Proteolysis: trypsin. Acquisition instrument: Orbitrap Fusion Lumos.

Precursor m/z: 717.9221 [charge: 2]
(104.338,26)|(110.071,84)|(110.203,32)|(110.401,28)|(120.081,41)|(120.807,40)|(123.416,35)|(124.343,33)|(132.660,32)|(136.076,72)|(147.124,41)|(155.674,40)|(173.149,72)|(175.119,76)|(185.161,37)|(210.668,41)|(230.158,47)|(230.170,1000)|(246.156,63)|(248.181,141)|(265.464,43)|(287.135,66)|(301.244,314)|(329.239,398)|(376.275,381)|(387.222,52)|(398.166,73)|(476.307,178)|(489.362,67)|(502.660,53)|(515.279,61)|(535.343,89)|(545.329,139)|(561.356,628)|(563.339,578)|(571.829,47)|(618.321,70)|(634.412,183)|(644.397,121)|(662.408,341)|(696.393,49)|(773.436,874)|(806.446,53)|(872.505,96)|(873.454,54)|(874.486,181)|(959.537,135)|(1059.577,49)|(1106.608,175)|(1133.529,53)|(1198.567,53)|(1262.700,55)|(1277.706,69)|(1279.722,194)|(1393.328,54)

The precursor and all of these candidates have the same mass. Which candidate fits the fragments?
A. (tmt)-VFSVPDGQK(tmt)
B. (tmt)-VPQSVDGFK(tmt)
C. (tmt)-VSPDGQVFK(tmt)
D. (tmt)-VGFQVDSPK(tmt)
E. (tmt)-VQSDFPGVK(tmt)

Answer: A ((tmt)-VFSVPDGQK(tmt)). Matched b and y ion counts: 13 for A, 4 for B, 4 for C, 4 for D and 4 for E.

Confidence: confident
Fragment matches: 376.275 y1; 561.356 y3; 773.436 y5; 387.222 y5++; 872.505 y6; 959.537 y7; 1106.608 y8; 329.239 b1; 476.307 b2; 563.339 b3; 662.408 b4; 874.486 b6; 1059.577 b8; 545.329 b3-H2O; 644.397 b4-H2O; 301.244 a1; 535.343 a3; 634.412 a4; 398.166 internal-PDGQ; 120.081 immonium F; 230.170 intact tag